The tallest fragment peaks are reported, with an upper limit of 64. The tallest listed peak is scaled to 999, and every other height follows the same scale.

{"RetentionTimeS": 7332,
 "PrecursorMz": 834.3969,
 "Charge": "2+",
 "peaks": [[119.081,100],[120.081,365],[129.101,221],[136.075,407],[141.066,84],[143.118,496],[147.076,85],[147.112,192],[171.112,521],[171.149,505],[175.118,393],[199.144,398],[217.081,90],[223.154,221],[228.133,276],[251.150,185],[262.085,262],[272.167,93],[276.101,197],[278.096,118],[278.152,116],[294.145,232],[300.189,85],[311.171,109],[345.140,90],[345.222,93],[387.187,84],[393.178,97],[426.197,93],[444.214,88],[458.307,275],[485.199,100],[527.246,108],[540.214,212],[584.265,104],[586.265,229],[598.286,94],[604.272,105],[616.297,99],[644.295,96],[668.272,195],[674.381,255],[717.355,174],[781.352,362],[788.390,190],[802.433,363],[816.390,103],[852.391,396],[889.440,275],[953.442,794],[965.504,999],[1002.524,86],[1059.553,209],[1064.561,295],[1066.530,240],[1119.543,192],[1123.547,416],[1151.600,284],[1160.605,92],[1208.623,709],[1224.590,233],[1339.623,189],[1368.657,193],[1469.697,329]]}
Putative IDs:
* VAGTDTGITALQM[Oxidation]DMK	medium, 80%
* VAGTDTGITALQMDM[Oxidation]K	very low, 10%
These differ only in where the modification sits.
Observed mass: 1666.779 Da
Peak assignments under the best match: 129.101 y1-H2O, 143.118 a2, 147.112 y1, 171.112 b2, 228.133 b3, 278.152 y2, 311.171 b4-H2O, 345.140 internal AGTD, 387.187 internal DTGI, 393.178 y3, 426.197 b5-H2O, 444.214 b5, 527.246 b6-H2O, 540.214 y4, 584.265 b7-H2O, 604.272 y5-CH4SO, 668.272 y5, 717.355 y6-CH4SO, 781.352 y6, 788.390 y7-CH4SO, 852.391 y7, 889.440 y8-CH4SO, 953.442 y8, 1002.524 y9-CH4SO, 1059.553 y10-CH4SO, 1066.530 y9, 1123.547 y10, 1224.590 y11, 1339.623 y12

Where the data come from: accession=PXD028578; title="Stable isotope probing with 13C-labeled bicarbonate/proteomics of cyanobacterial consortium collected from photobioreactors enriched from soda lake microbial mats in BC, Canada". Biological source: Phormidium sp. OSCR. Cleaved with trypsin. Instrument: Q Exactive, HCD.